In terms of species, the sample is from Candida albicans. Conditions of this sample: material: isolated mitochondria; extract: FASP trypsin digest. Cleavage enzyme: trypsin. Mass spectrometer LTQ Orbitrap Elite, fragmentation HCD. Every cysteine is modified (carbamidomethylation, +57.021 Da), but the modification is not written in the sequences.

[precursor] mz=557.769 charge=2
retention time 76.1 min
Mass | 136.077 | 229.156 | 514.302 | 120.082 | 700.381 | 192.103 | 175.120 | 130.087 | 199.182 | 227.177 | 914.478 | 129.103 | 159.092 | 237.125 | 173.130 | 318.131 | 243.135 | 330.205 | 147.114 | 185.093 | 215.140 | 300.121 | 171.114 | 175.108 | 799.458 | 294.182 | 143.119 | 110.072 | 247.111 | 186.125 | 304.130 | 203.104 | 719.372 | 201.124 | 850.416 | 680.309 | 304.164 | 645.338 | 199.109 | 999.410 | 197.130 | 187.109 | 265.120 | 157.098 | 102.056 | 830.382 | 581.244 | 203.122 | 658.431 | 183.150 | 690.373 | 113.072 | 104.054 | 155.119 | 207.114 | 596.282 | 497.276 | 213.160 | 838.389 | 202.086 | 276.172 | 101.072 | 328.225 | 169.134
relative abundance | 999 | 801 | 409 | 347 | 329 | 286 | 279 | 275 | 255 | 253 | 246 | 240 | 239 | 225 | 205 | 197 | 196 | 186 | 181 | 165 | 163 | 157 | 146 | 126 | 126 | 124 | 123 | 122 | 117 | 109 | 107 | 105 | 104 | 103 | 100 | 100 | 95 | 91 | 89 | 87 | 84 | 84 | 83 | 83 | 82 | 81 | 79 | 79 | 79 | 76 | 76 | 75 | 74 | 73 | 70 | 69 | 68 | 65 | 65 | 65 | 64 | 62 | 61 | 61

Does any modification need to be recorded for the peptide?
No, there is none to report.

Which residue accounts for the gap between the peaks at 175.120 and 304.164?
The interval measures 129.044 and matches glutamate (E), residue mass 129.043.

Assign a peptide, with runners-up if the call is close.
1. TYGLNDFER (fairly confident)

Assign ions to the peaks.
m/z 175.12: y1
m/z 304.16: y2
m/z 680.31: y5
m/z 850.42: y7
m/z 265.12: b2
m/z 247.11: b2-18
m/z 304.13: b3-18
m/z 237.13: a2
m/z 102.06: E immonium
m/z 120.08: F immonium
m/z 136.08: Y immonium

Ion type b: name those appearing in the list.
b2.